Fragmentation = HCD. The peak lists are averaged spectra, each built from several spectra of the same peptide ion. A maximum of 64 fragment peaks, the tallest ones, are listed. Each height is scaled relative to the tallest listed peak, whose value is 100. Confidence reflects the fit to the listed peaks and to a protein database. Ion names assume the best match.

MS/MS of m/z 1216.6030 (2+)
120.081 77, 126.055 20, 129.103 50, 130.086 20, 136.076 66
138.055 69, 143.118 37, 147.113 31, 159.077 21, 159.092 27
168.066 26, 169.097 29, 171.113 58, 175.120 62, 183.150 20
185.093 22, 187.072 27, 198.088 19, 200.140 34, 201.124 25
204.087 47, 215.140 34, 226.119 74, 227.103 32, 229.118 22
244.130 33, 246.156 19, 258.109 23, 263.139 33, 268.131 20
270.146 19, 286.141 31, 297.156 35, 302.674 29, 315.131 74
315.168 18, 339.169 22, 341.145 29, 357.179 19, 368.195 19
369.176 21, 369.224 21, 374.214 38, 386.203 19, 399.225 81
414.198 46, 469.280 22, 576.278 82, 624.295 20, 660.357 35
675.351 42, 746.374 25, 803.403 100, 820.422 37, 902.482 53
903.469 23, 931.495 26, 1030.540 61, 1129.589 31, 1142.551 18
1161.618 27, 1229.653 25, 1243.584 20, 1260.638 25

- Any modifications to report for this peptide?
  No, none.

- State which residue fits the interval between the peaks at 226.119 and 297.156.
  Delta = 71.037; match: alanine (A) (residue mass 71.037).

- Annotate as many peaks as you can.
  175.120: y1 | 246.156: y2 | 374.214: y3 | 576.278: y5 | 675.351: y6 | 746.374: y7 | 803.403: y8 | 902.482: y9 | 1030.540: y10 | 1129.589: y11 | 1260.638: y12 | 226.119: b2 | 297.156: b3 | 368.195: b4 | 315.131: int(DQA) | 315.168: int(GAVS) | 120.081: immonium F

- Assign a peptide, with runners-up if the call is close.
  1) PQAASQIASGNFMVQVGAVSDQAR (prob. 99%)

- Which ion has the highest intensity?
  The signal at m/z 803.403 corresponds to y8, namely the last 8 residues (GAVSDQAR), charge 1+.